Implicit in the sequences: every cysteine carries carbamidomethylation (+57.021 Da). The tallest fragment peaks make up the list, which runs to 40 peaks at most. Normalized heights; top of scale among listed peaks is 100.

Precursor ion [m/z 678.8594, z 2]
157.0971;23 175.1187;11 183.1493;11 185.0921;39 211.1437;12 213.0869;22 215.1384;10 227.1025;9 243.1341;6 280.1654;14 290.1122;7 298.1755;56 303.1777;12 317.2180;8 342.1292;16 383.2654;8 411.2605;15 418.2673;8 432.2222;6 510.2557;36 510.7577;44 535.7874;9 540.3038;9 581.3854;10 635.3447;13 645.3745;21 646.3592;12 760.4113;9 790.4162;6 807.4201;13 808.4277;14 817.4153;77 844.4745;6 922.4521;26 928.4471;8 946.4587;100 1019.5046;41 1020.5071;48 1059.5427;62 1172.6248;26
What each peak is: 157.0971 [a2] | 175.1187 [y1] | 183.1493 [int. PL-CO] | 185.0921 [b2] | 211.1437 [int. PL] | 215.1384 [int. TI] | 243.1341 [int. LE] | 280.1654 [b3-H2O] | 298.1755 [b3] | 303.1777 [y3] | 383.2654 [a4] | 411.2605 [b4] | 432.2222 [y4] | 540.3038 [b5] | 635.3447 [y12^2+] | 817.4153 [y8] | 928.4471 [y9-H2O] | 946.4587 [y9] | 1059.5427 [y10] | 1172.6248 [y11]
Call: SPLLEGNTIEGAR
P(correct): 0.99
Mods: none
Chemical formula: C57H97N17O21
Mass error: -0.2 ppm
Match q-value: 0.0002
Organism: Aquifex aeolicus
Measured neutral mass: 1355.704 Da
Termini: one end was not made by the enzyme

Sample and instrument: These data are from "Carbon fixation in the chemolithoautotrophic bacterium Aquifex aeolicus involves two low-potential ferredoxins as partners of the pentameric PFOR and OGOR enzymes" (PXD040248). Species of origin: Aquifex aeolicus. The sample: strain: VF5; material: cells; medium: SME mineral medium with thiosulfate under H2/CO2; time: late exponential phase; extract: total protein extract (5% SDS), S-Trap digestion. Proteins were proteolysed with trypsin. Fragmentation was carried out by HCD, with Q Exactive as the instrument.